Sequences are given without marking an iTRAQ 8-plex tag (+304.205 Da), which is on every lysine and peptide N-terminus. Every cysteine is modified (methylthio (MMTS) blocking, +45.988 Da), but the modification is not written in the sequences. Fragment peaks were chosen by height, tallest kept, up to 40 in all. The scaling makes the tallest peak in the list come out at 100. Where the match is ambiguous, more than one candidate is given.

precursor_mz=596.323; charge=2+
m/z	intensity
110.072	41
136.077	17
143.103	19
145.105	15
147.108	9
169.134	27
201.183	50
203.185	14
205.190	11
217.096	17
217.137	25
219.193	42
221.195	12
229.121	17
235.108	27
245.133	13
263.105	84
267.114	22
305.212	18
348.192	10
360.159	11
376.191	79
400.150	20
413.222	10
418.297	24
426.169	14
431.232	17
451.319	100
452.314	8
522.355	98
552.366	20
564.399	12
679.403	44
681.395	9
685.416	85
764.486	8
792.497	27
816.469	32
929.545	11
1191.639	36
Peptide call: LFNIHED - high, 90%
Modifications: only the fixed ones | Monoisotopic mass: 1190.6238 Da | Intensity explained: 16% | Bond coverage: 4 of 6 | Taxon: Homo sapiens | Precursor neutral mass: 1190.631 Da | Order taken from the database: F2-N3, E6-D7
Peak labels: 110.072 -> Imm-H, 305.212 -> whole tag, 400.150 -> y3, 418.297 -> b1, 679.403 -> b3, 792.497 -> b4, 929.545 -> b5

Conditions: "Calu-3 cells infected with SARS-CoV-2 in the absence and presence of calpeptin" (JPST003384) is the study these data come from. Sample origin: Homo sapiens. Conditions of this sample: strain: Calu-3; material: cells. The proteins had been digested by trypsin. Run on TripleTOF 5600.